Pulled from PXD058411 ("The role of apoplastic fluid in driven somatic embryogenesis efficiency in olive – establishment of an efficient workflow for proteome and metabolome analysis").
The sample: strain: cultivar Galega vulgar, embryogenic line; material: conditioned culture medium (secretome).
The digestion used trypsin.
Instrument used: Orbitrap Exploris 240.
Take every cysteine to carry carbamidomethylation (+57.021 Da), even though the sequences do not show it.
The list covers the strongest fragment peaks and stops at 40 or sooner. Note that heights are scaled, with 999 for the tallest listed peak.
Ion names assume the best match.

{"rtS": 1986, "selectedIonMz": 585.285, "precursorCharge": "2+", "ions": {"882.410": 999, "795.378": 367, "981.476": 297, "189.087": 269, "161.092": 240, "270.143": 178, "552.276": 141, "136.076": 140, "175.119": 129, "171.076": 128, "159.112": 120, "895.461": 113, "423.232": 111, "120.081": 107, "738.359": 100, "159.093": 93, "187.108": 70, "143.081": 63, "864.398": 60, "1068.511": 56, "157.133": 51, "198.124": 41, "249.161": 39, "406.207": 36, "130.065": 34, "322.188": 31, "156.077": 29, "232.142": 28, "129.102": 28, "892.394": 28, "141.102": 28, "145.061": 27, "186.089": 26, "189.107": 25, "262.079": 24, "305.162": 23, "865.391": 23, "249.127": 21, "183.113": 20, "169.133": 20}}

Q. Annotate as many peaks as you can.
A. 175.119 y1 +R | 322.188 y2 +F | 423.232 y3 +T | 552.276 y4 +E | 738.359 y5 +W | 795.378 y6 +G | 882.410 y7 +S | 981.476 y8 +V | 1068.511 y9 +S | 189.087 b2 +TS | 305.162 y2-NH3 | 406.207 y3-NH3 | 864.398 y7-H2O | 865.391 y7-NH3 | 171.076 b2-H2O | 270.143 b3-H2O | 161.092 a2 | 145.061 internal SG | 159.112 internal SV-CO | 187.108 internal SV | 120.081 imm F | 159.093 imm W

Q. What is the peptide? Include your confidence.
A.
- TSVSGWETFR (very high)